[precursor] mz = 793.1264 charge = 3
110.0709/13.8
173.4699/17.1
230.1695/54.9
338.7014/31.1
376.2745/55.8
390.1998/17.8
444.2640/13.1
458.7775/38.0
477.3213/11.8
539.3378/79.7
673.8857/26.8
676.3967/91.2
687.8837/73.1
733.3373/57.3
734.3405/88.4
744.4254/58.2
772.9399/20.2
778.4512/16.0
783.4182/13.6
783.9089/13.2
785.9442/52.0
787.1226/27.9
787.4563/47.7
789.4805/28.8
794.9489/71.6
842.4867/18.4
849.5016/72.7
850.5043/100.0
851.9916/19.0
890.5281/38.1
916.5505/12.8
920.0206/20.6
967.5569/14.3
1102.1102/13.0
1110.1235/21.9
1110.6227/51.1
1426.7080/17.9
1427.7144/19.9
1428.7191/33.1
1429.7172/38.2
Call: [+229.1629]-VDK[+229.1629]DATTGQLTIHYK[+229.1629]
Confidence: 99%
Monoisotopic mass: 2376.3621 Da; Precursor error: -2.0 ppm; Share of listed intensity explained: 56%; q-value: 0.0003; Protein match: Glutathione reductase (CTHT_0001910, G0RZ70); Protein positions: 244-258; Measured neutral mass: 2376.357 Da
Peak annotations: {"immonium H": 110.0709, "tag ion": 230.1695, "y3++": 338.7014, "y1": 376.2745, "b2": 444.2640, "b4++": 458.7775, "y2": 539.3378, "y3": 676.3967, "b9++": 687.8837, "b10++": 744.4254, "b11-H2O++": 785.9442, "precursor-H2O+++": 787.1226, "precursor-NH3+++": 787.4563, "y4": 789.4805, "b11++": 794.9489, "b12-H2O++": 842.4867, "y5": 890.5281, "b4": 916.5505, "b13++": 920.0206, "y13++": 967.5569}

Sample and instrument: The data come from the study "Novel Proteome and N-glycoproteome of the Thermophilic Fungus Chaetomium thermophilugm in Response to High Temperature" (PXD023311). Species sampled: Thermochaetoides thermophila. Experimental condition: strain: CGMCC 3.17990; material: mycelium; medium: CCM medium; time: 3 days growth; temperature: 30, 50 and 55 °C mixed in one TMT set; fraction: 12. The protein sample was treated with trypsin for digestion. MS2 spectra: HCD, acquired on Q Exactive Plus.